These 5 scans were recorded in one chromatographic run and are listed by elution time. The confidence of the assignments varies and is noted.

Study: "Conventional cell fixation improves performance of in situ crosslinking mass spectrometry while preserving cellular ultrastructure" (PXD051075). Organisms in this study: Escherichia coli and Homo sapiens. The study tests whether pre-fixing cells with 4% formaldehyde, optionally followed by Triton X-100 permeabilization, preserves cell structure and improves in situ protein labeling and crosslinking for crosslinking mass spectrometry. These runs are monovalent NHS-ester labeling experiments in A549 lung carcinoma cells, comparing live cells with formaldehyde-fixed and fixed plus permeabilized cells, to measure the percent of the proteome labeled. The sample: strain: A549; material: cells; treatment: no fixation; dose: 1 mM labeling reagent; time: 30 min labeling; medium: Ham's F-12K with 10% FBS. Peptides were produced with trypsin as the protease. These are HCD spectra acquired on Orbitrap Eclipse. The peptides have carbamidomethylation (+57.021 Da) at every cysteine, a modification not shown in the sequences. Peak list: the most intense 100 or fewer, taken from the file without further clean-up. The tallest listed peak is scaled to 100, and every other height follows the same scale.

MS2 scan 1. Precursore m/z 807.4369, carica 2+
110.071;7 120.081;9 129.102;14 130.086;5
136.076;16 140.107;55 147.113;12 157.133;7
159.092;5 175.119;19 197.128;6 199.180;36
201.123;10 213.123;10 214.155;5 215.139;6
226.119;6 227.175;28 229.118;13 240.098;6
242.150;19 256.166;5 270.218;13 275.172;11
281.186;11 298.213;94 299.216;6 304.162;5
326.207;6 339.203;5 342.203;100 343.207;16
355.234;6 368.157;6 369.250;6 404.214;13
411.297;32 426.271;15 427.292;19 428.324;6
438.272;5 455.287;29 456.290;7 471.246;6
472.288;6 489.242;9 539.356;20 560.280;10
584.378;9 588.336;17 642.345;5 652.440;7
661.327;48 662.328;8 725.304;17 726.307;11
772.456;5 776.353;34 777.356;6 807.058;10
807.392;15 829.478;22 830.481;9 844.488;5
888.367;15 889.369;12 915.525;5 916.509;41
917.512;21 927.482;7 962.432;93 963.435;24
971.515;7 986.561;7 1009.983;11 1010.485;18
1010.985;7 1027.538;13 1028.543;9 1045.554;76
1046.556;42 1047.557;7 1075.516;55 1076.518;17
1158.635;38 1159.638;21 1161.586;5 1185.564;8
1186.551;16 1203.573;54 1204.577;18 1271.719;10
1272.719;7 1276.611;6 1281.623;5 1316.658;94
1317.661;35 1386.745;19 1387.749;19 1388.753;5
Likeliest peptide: IK(prop)LQIWDTAGQER
Probability: 0.90
Molecular formula: C72H116N20O22 | Theoretical neutral mass: 1612.8573 Da | Cleavages seen: 10 of 12
Fragment ions: 175.119: y1 | 304.162: y2 | 489.242: y4 | 560.280: y5 | 661.327: y6 | 776.353: y7 | 962.432: y8 | 1075.516: y9 | 1203.573: y10 | 1316.658: y11 | 298.213: b2 | 411.297: b3 | 539.356: b4 | 652.440: b5 | 1185.564: y10-H2O | 1186.551: y10-NH3 | 281.186: b2-NH3 | 270.218: a2 | 355.234: internal LQI | 426.271: internal K(prop)LQ | 159.092: immonium W | 299.216: b2 13C | 662.328: y6 13C | 777.356: y7 13C | 963.435: y8 13C | 1076.518: y9 13C | 1204.577: y10 13C | 1317.661: y11 13C

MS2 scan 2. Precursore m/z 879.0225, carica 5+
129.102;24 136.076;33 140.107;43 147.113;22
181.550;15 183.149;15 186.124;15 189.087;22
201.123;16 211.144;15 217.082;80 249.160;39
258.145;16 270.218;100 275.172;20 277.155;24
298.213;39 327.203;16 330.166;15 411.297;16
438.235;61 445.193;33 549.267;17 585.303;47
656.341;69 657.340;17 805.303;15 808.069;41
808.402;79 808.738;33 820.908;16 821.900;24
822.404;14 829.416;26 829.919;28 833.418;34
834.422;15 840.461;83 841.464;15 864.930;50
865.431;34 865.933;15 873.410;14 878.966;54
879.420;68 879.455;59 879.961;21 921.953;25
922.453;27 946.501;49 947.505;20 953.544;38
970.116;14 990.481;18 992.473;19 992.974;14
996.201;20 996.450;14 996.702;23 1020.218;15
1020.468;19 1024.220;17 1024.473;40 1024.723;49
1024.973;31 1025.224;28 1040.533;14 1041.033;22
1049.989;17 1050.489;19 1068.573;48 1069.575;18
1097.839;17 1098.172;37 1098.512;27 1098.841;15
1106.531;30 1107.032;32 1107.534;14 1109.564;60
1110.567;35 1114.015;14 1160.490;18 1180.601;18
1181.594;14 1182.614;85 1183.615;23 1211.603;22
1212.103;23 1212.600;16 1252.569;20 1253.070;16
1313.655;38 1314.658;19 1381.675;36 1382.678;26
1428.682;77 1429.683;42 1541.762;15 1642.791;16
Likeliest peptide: K(prop)ILSACEKNPTDAYQLNYDMHNPFDICAASYRPIYR
Probability: 0.40
Fragment ions: 864.930: y14++ | 921.953: y15++ | 990.481: y16++ | 1097.839: y27+++ | 298.213: b2 | 411.297: b3 | 1180.601: b10-NH3 | 270.218: a2 | 136.076: immonium Y | 865.431: y14++ 13C | 865.933: y14++ 13C2 | 922.453: y15++ 13C | 1098.172: y27+++ 13C | 1098.512: y27+++ 13C2 | 1098.841: y27+++ 13C3 | 1181.594: b10-NH3 13C

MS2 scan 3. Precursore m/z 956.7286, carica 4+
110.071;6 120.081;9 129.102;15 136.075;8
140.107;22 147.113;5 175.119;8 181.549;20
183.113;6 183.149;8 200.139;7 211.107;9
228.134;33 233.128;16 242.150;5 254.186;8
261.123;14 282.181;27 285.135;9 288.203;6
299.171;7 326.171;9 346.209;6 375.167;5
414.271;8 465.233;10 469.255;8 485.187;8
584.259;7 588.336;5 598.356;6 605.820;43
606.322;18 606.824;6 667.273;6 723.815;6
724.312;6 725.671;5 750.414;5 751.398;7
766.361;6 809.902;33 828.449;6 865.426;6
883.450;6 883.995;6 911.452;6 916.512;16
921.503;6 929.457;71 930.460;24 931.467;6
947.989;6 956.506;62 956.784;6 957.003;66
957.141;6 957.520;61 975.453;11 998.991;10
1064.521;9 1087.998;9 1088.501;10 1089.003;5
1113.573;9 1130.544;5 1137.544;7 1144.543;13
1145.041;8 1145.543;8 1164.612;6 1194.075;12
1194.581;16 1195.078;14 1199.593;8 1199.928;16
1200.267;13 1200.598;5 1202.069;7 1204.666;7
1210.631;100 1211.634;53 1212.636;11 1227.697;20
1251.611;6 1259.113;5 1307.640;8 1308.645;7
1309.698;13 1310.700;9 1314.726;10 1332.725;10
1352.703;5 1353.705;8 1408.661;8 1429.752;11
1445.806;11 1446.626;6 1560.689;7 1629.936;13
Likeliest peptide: INPYMSSPCHIEMILTEKEQIVPK(prop)PEEEVAQK
Probability: 0.40
Fragment ions: 147.113: y1 | 346.209: y3 | 929.457: y8 | 465.233: y8++ | 1113.573: y9 | 1210.631: y10 | 605.820: y10++ | 1309.698: y11 | 1199.593: y30+++ | 228.134: b2 | 1137.544: b19++ | 1307.640: b22++ | 129.102: y1-H2O | 911.452: y8-H2O | 211.107: b2-NH3 | 200.139: a2 | 299.171: internal VAQ | 375.167: internal NPY | 485.187: internal PEEE | 584.259: internal PEEEV | 766.361: internal PK(prop)PEEE | 110.071: immonium H | 136.075: immonium Y | 606.322: y10++ 13C | 606.824: y10++ 13C2 | 930.460: y8 13C | 931.467: y8 13C2 | 1199.928: y30+++ 13C | 1200.267: y30+++ 13C2 | 1200.598: y30+++ 13C3 | 1211.634: y10 13C | 1212.636: y10 13C2 | 1310.700: y11 13C

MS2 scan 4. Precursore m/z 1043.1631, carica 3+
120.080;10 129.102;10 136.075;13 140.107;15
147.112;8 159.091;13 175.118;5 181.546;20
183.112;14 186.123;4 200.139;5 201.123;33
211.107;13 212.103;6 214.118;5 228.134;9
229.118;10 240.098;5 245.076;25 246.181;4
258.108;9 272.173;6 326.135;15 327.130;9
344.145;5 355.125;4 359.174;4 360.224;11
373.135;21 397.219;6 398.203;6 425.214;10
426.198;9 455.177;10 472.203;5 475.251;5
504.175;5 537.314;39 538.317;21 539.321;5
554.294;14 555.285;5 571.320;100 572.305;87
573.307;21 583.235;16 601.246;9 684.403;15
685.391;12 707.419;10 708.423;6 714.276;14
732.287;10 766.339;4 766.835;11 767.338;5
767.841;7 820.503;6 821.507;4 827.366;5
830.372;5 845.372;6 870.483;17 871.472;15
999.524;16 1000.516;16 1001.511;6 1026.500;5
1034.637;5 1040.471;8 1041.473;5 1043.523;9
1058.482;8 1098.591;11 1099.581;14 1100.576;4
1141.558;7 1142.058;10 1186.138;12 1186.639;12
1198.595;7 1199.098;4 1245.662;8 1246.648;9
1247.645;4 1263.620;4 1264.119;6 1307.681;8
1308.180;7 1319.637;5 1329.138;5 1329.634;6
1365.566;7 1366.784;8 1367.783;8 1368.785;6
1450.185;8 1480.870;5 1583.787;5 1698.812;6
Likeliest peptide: EVDEQMLSVQSK(prop)NSSYFVEWIPN(deam)NVK
Probability: 0.80
Next best: EVDEQMLSVQSK(prop)NSSYFVEWIPNN(deam)VK, probability 0.05
From protein: Tubulin beta-4A chain (TUBB4A, P04350) | Organism: Homo sapiens
Fragment ions (top candidate): 147.112: y1 | 246.181: y2 | 360.224: y3 | 475.251: y4 | 572.305: y5 | 685.391: y6 | 871.472: y7 | 1000.516: y8 | 1099.581: y9 | 1246.648: y10 | 1583.787: y13 | 1198.595: y20++ | 1450.185: y24++ | 229.118: b2 | 344.145: b3 | 601.246: b5 | 732.287: b6 | 845.372: b7 | 129.102: y1-H2O | 555.285: y5-NH3 | 1319.637: y22-NH3++ | 211.107: b2-H2O | 326.135: b3-H2O | 455.177: b4-H2O | 583.235: b5-H2O | 714.276: b6-H2O | 827.366: b7-H2O | 201.123: a2 | 327.130: internal PN(deam)N | 355.125: internal DEQ-H2O | 373.135: internal DEQ | 426.198: internal PN(deam)NV | 472.203: internal VDEQ | 504.175: internal DEQM | 120.080: immonium F | 136.075: immonium Y | 159.091: immonium W | 573.307: y5 13C | 1001.511: y8 13C | 1100.576: y9 13C | 1199.098: y20++ 13C | 1247.645: y10 13C

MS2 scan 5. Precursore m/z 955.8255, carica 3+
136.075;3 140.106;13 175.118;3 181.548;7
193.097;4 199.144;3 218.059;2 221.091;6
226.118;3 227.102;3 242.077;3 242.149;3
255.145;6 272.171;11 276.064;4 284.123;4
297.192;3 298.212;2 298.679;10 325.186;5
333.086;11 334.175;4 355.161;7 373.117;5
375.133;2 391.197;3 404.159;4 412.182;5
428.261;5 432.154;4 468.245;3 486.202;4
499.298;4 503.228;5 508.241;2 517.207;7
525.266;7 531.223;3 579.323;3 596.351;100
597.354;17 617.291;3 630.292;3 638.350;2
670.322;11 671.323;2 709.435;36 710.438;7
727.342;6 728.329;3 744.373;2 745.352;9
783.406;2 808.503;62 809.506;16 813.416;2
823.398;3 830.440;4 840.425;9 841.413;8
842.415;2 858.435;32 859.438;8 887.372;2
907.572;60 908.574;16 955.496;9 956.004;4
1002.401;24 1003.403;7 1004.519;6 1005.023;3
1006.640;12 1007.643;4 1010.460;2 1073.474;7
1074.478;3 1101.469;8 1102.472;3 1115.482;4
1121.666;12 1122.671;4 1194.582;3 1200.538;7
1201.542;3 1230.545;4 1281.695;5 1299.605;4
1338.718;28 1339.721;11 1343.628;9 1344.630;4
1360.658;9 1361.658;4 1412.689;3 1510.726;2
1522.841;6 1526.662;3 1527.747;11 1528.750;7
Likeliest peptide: GYLGPEQLPDCLK(prop)GCDVVVIPAGVPR
Probability: 0.90
Molecular formula: C127H205N33O38S2 | Theoretical neutral mass: 2864.4565 Da | Cleavages seen: 20 of 25 | From protein: Malate dehydrogenase, mitochondrial (MDH2, P40926) | Organism: Homo sapiens
Fragment ions: 175.118: y1 | 272.171: y2 | 428.261: y4 | 499.298: y5 | 596.351: y6 | 298.679: y6++ | 709.435: y7 | 808.503: y8 | 907.572: y9 | 1006.640: y10 | 1121.666: y11 | 1281.695: y12 | 1338.718: y13 | 1522.841: y14 | 1004.519: y18++ | 221.091: b2 | 334.175: b3 | 391.197: b4 | 617.291: b6 | 745.352: b7 | 858.435: b8 | 1230.545: b11 | 1343.628: b12 | 1527.747: b13 | 255.145: y2-NH3 | 579.323: y6-NH3 | 727.342: b7-H2O | 728.329: b7-NH3 | 840.425: b8-H2O | 841.413: b8-NH3 | 1510.726: b13-NH3 | 193.097: a2 | 830.440: a8 | 199.144: internal VV | 218.059: internal GC | 226.118: internal PAG | 227.102: internal PE | 242.149: internal QL | 276.064: internal DC | 284.123: internal GPE | 298.212: internal LK(prop) | 325.186: internal PAGV | 333.086: internal GCD | 355.161: internal PEQ | 373.117: internal PDC | 375.133: internal CDV | 412.182: internal GPEQ | 432.154: internal GCDV | 468.245: internal PEQL | 486.202: internal LPDC | 517.207: internal K(prop)GCD | 670.322: internal PDCLK(prop) | 136.075: immonium Y | 597.354: y6 13C | 671.323: internal PDCLK(prop) 13C | 710.438: y7 13C | 809.506: y8 13C | 842.415: b8-NH3 13C | 859.438: b8 13C | 908.574: y9 13C | 1005.023: y18++ 13C | 1007.643: y10 13C | 1122.671: y11 13C | 1339.721: y13 13C | 1344.630: b12 13C | 1528.750: b13 13C